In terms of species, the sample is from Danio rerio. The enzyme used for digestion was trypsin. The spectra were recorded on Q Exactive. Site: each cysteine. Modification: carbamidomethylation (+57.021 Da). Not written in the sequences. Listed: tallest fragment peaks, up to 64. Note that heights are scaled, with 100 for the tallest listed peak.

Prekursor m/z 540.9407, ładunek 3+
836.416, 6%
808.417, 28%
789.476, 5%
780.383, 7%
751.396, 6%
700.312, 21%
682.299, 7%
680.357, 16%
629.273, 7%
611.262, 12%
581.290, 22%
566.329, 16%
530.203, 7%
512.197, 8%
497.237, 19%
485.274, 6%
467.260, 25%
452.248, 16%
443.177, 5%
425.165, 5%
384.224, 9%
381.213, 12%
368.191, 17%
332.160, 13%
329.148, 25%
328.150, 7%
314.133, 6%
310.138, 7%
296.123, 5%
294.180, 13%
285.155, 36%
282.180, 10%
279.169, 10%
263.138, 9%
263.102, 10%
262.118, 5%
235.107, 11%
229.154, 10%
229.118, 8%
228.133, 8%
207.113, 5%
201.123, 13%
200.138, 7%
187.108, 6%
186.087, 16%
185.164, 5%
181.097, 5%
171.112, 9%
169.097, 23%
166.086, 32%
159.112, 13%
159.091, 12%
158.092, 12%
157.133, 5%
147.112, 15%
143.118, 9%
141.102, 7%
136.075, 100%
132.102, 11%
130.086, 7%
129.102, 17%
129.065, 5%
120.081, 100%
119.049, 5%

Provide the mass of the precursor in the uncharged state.
The calculation (m/z − 1.00728) × 3 returns 1619.800 Da.

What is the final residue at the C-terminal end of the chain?
K (lysine).

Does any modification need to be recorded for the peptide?
No, there is none to report.

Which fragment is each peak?
| m/z | ion |
|---|---|
| 147.112 | y(1) +K |
| 294.180 | y(2) +F |
| 381.213 | y(3) +S |
| 452.248 | y(4) +A |
| 581.290 | y(5) +E |
| 680.357 | y(6) +V |
| 751.396 | y(7) +A |
| 808.417 | y(8) +G |
| 314.133 | b(3) +DPT |
| 443.177 | b(4) +E |
| 530.203 | b(5) +S |
| 629.273 | b(6) +V |
| 700.312 | b(7) +A |
| 129.102 | y(1)-H2O |
| 130.086 | y(1)-NH3 |
| 296.123 | b(3)-H2O |
| 425.165 | b(4)-H2O |
| 512.197 | b(5)-H2O |
| 611.262 | b(6)-H2O |
| 682.299 | b(7)-H2O |
| 228.133 | int. GAV |
| 310.138 | int. PTE-H2O |
| 328.150 | int. PTE |
| 120.081 | imm(F) |

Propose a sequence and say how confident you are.
DPTESVAIGAVEASFK
Confidence in the match: 0.99

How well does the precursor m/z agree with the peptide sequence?
The error is -2.5 ppm, given a calculated m/z of 540.9420.

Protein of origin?
Pyruvate kinase (pkmb, Q6DG54), residues 406 to 421.

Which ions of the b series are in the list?
b3, b4, b5, b6 and b7.